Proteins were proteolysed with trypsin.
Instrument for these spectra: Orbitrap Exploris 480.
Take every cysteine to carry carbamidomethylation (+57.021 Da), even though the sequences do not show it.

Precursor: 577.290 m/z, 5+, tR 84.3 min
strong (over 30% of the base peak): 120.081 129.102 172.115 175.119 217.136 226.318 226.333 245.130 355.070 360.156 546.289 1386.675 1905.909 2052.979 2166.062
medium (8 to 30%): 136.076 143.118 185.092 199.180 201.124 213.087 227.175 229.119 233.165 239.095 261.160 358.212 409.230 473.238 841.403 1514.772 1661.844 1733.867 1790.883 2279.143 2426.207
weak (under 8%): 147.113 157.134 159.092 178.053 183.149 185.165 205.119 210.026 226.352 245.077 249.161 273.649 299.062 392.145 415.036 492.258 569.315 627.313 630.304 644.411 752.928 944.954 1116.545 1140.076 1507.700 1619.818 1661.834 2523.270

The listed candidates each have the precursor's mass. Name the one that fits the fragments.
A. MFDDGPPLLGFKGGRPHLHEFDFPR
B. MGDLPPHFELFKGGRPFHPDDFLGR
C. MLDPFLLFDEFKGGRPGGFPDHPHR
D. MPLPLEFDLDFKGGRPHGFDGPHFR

Final answer: C, MLDPFLLFDEFKGGRPGGFPDHPHR.

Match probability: 99%
Fragment assignments: y1+ (175.119) | y3+ (409.230) | y3++ (205.119) | y4+ (546.289) | y4++ (273.649) | y13+ (1386.675) | y14+ (1514.772) | y15+ (1661.844) | y16+ (1790.883) | y17+ (1905.909) | y18+ (2052.979) | y19+ (2166.062) | y20+ (2279.143) | y20++ (1140.076) | y21+ (2426.207) | y22+ (2523.270) | b2+ (245.130) | b3+ (360.156) | y17-NH3++ (944.954) | a2+ (217.136) | internal-DP-CO (185.092) | internal-LL-CO (199.180) | internal-LD-CO (201.124) | internal-DP (213.087) | internal-LL (227.175) | internal-LD (229.119) | internal-FL-CO (233.165) | internal-DE (245.077) | internal-FL (261.160) | internal-PFL (358.212) | internal-FDE (392.145) | internal-LDPF (473.238) | immonium F (120.081)